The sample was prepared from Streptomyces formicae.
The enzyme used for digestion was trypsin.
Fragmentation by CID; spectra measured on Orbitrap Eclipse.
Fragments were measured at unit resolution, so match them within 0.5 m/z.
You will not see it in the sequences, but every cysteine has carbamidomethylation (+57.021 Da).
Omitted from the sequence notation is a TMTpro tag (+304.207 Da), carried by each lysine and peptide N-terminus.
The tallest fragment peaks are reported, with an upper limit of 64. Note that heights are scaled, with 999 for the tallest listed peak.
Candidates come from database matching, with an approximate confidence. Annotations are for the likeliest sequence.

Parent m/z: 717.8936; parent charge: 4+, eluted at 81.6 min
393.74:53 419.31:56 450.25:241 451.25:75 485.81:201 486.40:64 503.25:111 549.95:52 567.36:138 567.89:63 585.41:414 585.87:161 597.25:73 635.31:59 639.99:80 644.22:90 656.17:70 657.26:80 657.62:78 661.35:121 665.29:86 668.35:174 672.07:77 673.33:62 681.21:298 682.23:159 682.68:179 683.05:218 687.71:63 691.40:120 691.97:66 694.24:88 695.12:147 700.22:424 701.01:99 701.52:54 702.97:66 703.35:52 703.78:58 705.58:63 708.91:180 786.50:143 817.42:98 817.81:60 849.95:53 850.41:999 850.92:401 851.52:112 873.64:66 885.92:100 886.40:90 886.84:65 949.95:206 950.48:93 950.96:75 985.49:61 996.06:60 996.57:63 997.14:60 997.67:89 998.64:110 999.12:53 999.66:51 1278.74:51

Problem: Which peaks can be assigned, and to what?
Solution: 850.41 = y12^2+, 585.41 = b9^2+, 949.95 = y14^2+, 695.12 = y16^3+, 786.50 = b5, 567.36 = y12^3+, 503.25 = b2, 885.92 = y13^2+, 985.49 = y15^2+, 419.31 = y3

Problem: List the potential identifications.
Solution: VVPSVLAQAPIM(ox)CGGCGKPFR
Confidence: secure

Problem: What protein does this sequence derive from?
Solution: Uncharacterized protein (KY5_5774, A0A291QGQ5), residues 168 to 188.

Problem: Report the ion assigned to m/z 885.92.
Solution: What appears at m/z 885.92 is y13^2+, namely the last 13 residues (APIMCGGCGKPFR), charge 2+.

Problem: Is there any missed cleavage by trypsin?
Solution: None present.

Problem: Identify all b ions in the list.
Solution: b2, b5 and b9.